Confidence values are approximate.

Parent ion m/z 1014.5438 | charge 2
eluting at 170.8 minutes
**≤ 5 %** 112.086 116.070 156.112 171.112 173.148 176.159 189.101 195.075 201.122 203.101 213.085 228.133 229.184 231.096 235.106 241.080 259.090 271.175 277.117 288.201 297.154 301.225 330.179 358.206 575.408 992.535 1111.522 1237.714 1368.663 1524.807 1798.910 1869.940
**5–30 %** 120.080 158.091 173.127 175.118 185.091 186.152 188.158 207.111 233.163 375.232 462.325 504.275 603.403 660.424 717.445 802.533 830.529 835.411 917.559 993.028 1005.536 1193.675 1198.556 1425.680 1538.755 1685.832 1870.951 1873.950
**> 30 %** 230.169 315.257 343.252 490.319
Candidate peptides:
  [TMT6plex]-LFIGGLSFETTEESLR - 0.99
Theoretical neutral mass: 2027.0778 Da | Mass error: -2.3 ppm | Bonds covered: 12 of 15 | Measured neutral mass: 2027.073 Da | Stretches of unproven order: F8-E9, T10-E12
Ion assignments: 112.086: R-NH3 immonium | 120.080: F immonium | 158.091: y1-NH3 | 171.112: int(IG) | 173.127: int(LS-CO) | 175.118: y1 | 185.091: int(TT-H2O) | 201.122: int(LS) | 203.101: int(TT) | 207.111: int(SF-CO) | 213.085: int(ET-H2O) | 228.133: int(IGG) | 230.169: cleaved tag | 231.096: int(ET) | 235.106: int(SF) | 241.080: int(EE-H2O) | 259.090: int(EE) | 271.175: y2-NH3 | 277.117: int(FE) | 288.201: y2 | 315.257: a1 | 343.252: b1 | 358.206: y3-NH3 | 375.232: y3 | 462.325: a2 | 490.319: b2 | 504.275: y4 | 575.408: a3 | 603.403: b3 | 660.424: b4 | 717.445: b5 | 802.533: a6 | 830.529: b6 | 835.411: y7 | 917.559: b7 | 1005.536: prec-H2O²⁺ | 1111.522: y9 | 1193.675: b9 | 1198.556: y10 | 1368.663: y12 | 1425.680: y13 | 1524.807: b12 | 1538.755: y14 | 1685.832: y15

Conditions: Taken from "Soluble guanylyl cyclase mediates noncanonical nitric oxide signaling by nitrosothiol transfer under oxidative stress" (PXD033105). The study's record names Mus musculus and Rattus norvegicus. Peptides were produced with trypsin as the protease. Data acquired on Q Exactive HF.